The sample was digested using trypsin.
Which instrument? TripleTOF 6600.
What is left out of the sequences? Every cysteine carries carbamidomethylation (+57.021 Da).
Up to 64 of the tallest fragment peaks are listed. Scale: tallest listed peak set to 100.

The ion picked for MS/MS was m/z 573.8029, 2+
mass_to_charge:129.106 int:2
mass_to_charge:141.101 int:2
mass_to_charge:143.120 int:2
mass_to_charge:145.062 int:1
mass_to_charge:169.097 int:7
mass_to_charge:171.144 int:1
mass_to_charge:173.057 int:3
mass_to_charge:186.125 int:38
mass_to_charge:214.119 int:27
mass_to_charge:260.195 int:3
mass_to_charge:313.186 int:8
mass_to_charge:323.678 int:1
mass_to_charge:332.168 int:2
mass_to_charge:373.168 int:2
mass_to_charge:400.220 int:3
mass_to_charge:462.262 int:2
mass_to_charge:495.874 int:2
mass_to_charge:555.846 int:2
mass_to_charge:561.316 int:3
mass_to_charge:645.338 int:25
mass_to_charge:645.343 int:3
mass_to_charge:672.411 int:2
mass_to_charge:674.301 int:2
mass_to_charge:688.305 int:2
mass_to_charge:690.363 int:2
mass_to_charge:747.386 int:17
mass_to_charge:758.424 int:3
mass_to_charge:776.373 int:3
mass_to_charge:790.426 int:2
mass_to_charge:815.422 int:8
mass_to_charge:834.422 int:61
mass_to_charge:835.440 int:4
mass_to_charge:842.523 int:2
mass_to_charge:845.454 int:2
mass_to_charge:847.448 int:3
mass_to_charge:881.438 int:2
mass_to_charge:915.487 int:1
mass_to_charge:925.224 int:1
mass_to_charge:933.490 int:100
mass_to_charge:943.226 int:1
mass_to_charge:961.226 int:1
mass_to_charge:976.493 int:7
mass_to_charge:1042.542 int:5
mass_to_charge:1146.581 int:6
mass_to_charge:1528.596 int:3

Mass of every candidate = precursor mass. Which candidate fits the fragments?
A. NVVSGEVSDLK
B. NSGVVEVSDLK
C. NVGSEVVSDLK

Answer: A

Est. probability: 99%
Matched peaks:
- 145.062: int SG
- 186.125: a2
- 214.119: b2
- 260.195: y2
- 313.186: b3
- 373.168: int VSGE
- 400.220: b4
- 462.262: y4
- 561.316: y5
- 690.363: y6
- 747.386: y7
- 834.422: y8
- 915.487: y9-H2O
- 933.490: y9